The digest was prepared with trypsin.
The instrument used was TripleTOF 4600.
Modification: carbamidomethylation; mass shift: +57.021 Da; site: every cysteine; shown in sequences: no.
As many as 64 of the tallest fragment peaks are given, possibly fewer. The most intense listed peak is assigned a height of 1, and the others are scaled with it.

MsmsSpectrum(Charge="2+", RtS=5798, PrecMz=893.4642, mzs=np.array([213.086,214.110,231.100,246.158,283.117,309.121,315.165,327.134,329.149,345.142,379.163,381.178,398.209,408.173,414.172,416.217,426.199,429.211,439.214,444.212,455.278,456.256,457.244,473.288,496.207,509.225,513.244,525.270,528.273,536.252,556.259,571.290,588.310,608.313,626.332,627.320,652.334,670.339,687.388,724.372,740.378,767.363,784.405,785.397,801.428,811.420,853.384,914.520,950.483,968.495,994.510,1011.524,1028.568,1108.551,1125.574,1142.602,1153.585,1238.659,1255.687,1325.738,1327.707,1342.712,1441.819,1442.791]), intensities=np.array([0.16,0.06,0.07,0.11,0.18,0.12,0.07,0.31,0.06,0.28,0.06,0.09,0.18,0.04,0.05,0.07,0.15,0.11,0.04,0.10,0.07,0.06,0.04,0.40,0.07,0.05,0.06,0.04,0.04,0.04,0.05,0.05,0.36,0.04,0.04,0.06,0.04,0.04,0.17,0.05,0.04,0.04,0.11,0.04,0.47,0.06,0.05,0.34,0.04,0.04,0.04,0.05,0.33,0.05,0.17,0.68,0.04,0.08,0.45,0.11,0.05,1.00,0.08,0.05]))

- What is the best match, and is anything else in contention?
  ETNVSLNNLNVDQVAR, probability 0.99

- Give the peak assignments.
  1342.712 (y12) | 1142.602 (y10) | 801.428 (y7) | 1255.687 (y11) | 473.288 (y4) | 588.310 (y5) | 914.520 (y8) | 1028.568 (y9) | 327.134 (b3-H2O) | 345.142 (b3) | 687.388 (y6) | 1125.574 (y10-NH3) | 213.086 (b2-H2O) | 426.199 (b4-H2O) | 246.158 (y2) | 784.405 (y7-NH3) | 429.211 (internal SLNN) | 444.212 (b4) | 1238.659 (y11-NH3) | 416.217 (a4) | 231.100 (b2) | 455.278 (y4-H2O) | 456.256 (y4-NH3) | 513.244 (b5-H2O) | 329.149 (internal NVD) | 571.290 (y5-NH3) | 1011.524 (y9-NH3) | 740.378 (b7-H2O) | 626.332 (b6-H2O) | 968.495 (b9-NH3)

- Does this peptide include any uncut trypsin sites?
  Missed sites: 0.

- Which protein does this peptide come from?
  NADH dehydrogenase [ubiquinone] 1 alpha subcomplex subunit 2 (ndufa2.L, A0A1L8GWZ4), residues 75 to 90.